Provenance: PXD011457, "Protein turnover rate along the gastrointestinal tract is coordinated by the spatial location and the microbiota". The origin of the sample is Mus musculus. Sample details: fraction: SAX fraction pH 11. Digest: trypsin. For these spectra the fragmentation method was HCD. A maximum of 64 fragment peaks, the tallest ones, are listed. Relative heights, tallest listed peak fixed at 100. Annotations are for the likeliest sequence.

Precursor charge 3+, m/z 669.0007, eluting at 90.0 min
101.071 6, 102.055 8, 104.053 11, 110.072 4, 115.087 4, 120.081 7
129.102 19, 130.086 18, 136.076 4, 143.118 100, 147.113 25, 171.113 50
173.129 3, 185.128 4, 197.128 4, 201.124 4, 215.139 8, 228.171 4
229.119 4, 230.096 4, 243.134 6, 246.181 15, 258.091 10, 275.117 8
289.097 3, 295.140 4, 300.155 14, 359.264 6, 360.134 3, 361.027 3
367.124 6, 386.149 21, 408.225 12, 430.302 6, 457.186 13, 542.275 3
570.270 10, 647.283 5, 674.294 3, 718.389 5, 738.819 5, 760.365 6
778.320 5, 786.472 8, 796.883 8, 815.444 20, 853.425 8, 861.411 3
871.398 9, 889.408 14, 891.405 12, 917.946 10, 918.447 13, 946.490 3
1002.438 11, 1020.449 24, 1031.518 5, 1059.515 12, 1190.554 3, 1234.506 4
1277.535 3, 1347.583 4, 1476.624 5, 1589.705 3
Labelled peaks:
| m/z | ion |
|---|---|
| 147.11 | y1 +K |
| 246.18 | y2 +V |
| 359.26 | y3 +L |
| 430.30 | y4 +A |
| 718.39 | y6 +C(+57.02)Q |
| 815.44 | y7 +P |
| 408.23 | y7(2+) |
| 946.49 | y8 +M |
| 796.88 | y13(2+) |
| 853.43 | y14(2+) +L |
| 917.95 | y15(2+) +E |
| 171.11 | b2 +AV |
| 300.16 | b3 +E |
| 1059.52 | b9 |
| 1190.55 | b10 +M |
| 129.10 | y1-H2O |
| 130.09 | y1-NH3 |
| 228.17 | y2-H2O |
| 143.12 | a2 |
| 1031.52 | a9 |
| 185.13 | int AL |
| 201.12 | int VE-CO |
| 215.14 | int EL-CO |
| 229.12 | int VE |
| 230.10 | int PC(+57.02)-CO |
| 243.13 | int EL |
| 258.09 | int PC(+57.02) |
| 289.10 | int C(+57.02)Q |
| 360.13 | int C(+57.02)QA |
| 386.15 | int PC(+57.02)Q |
| 457.19 | int PC(+57.02)QA |
| 570.27 | int PC(+57.02)QAL |
| 101.07 | Q immonium |
| 102.06 | E immonium |
| 104.05 | M immonium |
| 918.45 | y15(2+) 13C |
Candidate peptides:
1. AVELMERTEMPC(+57.02)QALVK	99%
Matched intensity: 73% | Source protein: Cytoskeleton-associated protein 5 (Ckap5, A2AGT5) | Taxon: Mus musculus | Precursor neutral mass: 2003.980 Da | Order not shown by the fragments: A1-V2, M5-E9, C12-Q13